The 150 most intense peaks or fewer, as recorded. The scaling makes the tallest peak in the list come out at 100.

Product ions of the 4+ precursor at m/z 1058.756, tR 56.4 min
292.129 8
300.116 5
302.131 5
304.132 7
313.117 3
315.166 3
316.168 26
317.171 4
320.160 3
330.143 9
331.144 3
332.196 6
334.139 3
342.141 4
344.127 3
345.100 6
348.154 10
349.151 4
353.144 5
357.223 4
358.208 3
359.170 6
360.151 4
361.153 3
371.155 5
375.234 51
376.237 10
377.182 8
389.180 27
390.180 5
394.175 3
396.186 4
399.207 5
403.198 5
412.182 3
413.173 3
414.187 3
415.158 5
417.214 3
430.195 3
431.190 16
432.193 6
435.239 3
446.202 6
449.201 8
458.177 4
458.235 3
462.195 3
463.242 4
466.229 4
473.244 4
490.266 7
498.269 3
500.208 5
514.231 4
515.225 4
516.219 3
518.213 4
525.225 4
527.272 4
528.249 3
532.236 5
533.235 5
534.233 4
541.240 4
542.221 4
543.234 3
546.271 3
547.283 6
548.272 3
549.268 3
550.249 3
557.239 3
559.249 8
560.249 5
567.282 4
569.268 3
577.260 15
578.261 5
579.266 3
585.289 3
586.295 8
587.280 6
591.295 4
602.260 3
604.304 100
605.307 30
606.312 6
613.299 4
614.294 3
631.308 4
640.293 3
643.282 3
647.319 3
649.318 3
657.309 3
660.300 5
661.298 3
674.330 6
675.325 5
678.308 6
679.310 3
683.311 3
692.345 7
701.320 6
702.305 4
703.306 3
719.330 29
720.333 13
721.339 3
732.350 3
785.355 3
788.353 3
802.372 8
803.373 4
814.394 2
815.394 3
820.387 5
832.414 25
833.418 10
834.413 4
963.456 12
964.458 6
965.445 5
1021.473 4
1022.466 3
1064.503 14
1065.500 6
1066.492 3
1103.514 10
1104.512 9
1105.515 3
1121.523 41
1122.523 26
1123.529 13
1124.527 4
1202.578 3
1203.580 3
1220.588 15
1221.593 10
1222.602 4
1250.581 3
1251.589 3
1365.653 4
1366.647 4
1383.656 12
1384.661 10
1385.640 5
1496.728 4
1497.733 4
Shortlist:
- MALFQTPSYTQPYQGSSVTLSTEAFLYVGTMLDGGDLSR: probable, 90%
Calculated mass: 4231.0130 Da | From protein: Uromodulin (UMOD, P07911) | Position in protein: 460-498 | Taxon: Homo sapiens | Precursor neutral mass: 4230.995 Da | Order not shown by the fragments: M1-L3, F4-Q5, P7-P12, Y13-F25, L37-R39
Peaks accounted for: 292.129 = int YQ | 316.168 = b3 | 317.171 = b3 M+1 | 320.160 = int YVG | 330.143 = int PSY-H2O | 331.144 = int PSY-H2O M+1 | 332.196 = int ALF | 348.154 = int PSY | 349.151 = int YQG | 357.223 = y3-H2O | 358.208 = y3-NH3 | 359.170 = int FQT-H2O | 360.151 = int QGSS | 375.234 = y3 | 376.237 = y3 M+1 | 377.182 = int FQT | 389.180 = int QPY | 390.180 = int QPY M+1 | 403.198 = int GTML | 446.202 = int PYQG | 449.201 = int TPSY | 490.266 = y4 | 533.235 = int PYQGS | 534.233 = int PYQGS M+1 | 547.283 = y5 | 577.260 = int PSYTQ | 578.261 = int PSYTQ M+1 | 579.266 = int PSYTQ M+2 | 586.295 = y6-H2O | 587.280 = y6-NH3 | 591.295 = b5 | 604.304 = y6 | 605.307 = y6 M+1 | 606.312 = y6 M+2 | 674.330 = b6-H2O | 692.345 = b6 | 701.320 = y7-H2O | 702.305 = y7-NH3 | 703.306 = y7-NH3 M+1 | 719.330 = y7 | 720.333 = y7 M+1 | 721.339 = y7 M+2 | 815.394 = y8-NH3 | 832.414 = y8 | 833.418 = y8 M+1 | 834.413 = y8 M+2 | 963.456 = y9 | 964.458 = y9 M+1 | 1021.473 = b9-H2O | 1064.503 = y10 | 1065.500 = y10 M+1 | 1103.514 = y11-H2O | 1104.512 = y11-H2O M+1 | 1105.515 = y11-H2O M+2 | 1121.523 = y11 | 1122.523 = y11 M+1 | 1123.529 = y11 M+2 | 1124.527 = y11 M+3 | 1202.578 = y12-H2O | 1203.580 = y12-H2O M+1 | 1220.588 = y12 | 1221.593 = y12 M+1 | 1222.602 = y12 M+2 | 1250.581 = b11-H2O | 1251.589 = b11-H2O M+1 | 1365.653 = b12 | 1366.647 = b12 M+1 | 1383.656 = y13 | 1384.661 = y13 M+1 | 1496.728 = y14 | 1497.733 = y14 M+1

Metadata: Species of origin: Homo sapiens. Experimental condition: material: urinary exosomes. The proteins underwent trypsin digestion. Tandem mass spectra were obtained by HCD.